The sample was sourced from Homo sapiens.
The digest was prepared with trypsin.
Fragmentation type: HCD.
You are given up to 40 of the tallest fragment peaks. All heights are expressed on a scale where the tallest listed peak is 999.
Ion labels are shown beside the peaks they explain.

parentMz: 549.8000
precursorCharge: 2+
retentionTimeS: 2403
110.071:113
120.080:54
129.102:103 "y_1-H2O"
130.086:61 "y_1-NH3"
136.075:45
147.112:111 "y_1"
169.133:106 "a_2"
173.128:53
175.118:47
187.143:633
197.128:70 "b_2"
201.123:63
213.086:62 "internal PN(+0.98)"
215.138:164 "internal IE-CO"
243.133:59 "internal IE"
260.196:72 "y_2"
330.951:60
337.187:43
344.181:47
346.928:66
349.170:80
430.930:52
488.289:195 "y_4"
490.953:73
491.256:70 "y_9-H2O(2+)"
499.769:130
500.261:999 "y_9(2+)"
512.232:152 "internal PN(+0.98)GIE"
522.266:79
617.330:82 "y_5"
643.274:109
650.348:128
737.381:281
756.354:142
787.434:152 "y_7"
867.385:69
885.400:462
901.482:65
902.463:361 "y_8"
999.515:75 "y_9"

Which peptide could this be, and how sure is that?
VPN(+0.98)GIEPMLK
Estimated confidence: high

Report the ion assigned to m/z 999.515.
m/z 999.515 represents y_9, namely the last 9 residues (PNGIEPMLK), charge 1+.